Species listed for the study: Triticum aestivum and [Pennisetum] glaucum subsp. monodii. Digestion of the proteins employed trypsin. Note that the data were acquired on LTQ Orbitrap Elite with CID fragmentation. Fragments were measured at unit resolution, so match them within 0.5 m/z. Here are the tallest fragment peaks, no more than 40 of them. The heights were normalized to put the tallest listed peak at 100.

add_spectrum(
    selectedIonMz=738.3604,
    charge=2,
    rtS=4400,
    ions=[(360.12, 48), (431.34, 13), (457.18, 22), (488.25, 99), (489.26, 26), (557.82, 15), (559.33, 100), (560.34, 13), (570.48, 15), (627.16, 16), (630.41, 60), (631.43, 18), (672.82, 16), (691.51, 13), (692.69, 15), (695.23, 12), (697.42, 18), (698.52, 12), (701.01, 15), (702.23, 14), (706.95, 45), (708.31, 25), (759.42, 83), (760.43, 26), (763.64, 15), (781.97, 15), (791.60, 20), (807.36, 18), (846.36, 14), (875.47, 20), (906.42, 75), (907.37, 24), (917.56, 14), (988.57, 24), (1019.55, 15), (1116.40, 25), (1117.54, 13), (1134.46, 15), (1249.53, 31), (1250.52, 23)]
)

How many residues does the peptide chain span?
Length: 15 residues.

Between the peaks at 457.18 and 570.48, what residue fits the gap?
Spacing 113.30 -> leucine or isoleucine (L/I), residue mass 113.08.

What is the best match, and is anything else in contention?
LIDDLM(+15.99)EAAGAGAGR
P(correct): 99%
Other possibilities: none found

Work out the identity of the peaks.
y4+ = 360.12; y5+ = 431.34; y6+ = 488.25; y7+ = 559.33; y8+ = 630.41; y9+ = 759.42; y10+ = 906.42; y11+ = 1019.55; y12+ = 1134.46; y13+ = 1249.53; b4+ = 457.18; b5+ = 570.48; b7+ = 846.36; b8+ = 917.56; b9+ = 988.57; b11+ = 1116.40; y6+ isotope = 489.26; y7+ isotope = 560.34; y8+ isotope = 631.43; y9+ isotope = 760.43; y10+ isotope = 907.37; b11+ isotope = 1117.54; y13+ isotope = 1250.52